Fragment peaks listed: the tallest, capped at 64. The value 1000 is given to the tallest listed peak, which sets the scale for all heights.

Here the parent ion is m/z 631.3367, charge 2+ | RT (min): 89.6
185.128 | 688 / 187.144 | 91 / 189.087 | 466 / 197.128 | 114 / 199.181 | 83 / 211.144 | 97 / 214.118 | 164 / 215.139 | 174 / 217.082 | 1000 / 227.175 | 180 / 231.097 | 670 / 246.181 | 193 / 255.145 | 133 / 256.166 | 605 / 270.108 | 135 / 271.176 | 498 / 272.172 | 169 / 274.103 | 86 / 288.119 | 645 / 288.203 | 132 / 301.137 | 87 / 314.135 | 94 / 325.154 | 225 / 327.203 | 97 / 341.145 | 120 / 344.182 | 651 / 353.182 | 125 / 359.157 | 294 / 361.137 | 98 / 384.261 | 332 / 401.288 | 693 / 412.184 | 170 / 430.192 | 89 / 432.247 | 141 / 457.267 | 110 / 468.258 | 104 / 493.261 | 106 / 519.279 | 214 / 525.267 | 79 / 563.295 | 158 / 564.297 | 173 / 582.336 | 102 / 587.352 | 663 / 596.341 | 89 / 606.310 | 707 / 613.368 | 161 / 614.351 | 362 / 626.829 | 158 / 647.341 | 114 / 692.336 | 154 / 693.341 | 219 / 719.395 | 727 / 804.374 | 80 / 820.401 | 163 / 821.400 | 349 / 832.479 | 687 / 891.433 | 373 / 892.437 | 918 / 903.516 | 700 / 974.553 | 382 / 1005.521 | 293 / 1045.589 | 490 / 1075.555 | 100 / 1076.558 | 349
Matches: {"SEAAALLSSGEVK": "99%"}
Mods: none | Calculated monoisotopic mass: 1260.6561 Da | Precursor error: +2.1 ppm | Cleavages seen: 9 of 12 | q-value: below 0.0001 | Precursor neutral mass: 1260.659 Da | Order not fixed by the main ion series: S1-E2, G10-E11, V12-K13
Fragment annotation:
y2: 246.181
y4: 432.247
y5: 519.279
y6: 606.310
y7: 719.395
y8: 832.479
y9: 903.516
y10: 974.553
y11: 1045.589
b2: 217.082
b3: 288.119
b4: 359.157
b5: 430.192
b3-H2O: 270.108
b4-H2O: 341.145
b5-H2O: 412.184
b6-H2O: 525.267
a2: 189.087
AAA internal: 214.118
SGE internal: 274.103
AAAL internal: 327.203
SSGE internal: 361.137
Apparently also in the isolation window: ALAIAQEAGYPR, 2+, precursor 630.34. Ions: b2 185.128, b3 256.166, y2 272.172, y5 563.295, y6 692.336, y7 820.401, y8 891.433, y10 1075.555

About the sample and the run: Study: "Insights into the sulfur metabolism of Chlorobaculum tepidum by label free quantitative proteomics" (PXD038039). The sample is from Chlorobaculum tepidum TLS. The sample: material: whole cell lysate; time: 40 hours post incubation. The sample was digested using trypsin. Fragmentation used: HCD.